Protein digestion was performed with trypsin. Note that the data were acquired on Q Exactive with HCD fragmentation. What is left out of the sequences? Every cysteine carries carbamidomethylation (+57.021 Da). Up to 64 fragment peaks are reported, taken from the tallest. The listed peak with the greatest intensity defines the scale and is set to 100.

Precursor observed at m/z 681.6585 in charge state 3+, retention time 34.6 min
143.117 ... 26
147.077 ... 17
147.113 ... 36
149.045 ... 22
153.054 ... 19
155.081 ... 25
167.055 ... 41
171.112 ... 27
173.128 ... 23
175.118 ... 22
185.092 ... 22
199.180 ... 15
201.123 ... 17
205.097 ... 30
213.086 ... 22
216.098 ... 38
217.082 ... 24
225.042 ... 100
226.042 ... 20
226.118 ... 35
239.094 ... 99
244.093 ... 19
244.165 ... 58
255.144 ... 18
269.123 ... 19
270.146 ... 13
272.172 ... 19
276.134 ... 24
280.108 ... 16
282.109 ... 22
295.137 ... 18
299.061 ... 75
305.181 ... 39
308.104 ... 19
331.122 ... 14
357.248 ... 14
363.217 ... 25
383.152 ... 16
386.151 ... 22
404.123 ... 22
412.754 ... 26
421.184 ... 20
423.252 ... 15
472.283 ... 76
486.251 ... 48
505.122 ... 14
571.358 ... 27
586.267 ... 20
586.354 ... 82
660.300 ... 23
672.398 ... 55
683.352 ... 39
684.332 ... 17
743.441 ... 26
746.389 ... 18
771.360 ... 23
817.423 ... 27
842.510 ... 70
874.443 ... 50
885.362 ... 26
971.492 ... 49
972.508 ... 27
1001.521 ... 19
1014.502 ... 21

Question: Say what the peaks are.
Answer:
  147.11 y1
  305.18 y3
  586.35 y6
  746.39 y7
  817.42 y8
  874.44 y9
  971.49 y10
  486.25 y10²⁺
  205.10 b2
  276.13 b3
  660.30 b7
  201.12 y4-NH3²⁺
  226.12 int(APG)
  269.12 int(PGGG)
  386.15 int(PGAC)

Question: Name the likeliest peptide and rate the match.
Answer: FGAEPSAPGGGGSPGACPALGTK (almost certain)

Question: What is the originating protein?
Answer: Reticulon-3 (RTN3, O95197), residues 18 to 40.

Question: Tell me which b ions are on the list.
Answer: b2, b3 and b7.

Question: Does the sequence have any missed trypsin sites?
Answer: Zero.

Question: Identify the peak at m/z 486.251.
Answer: What appears at m/z 486.251 is y10²⁺, namely the last 10 residues (PGACPALGTK), charge 2+.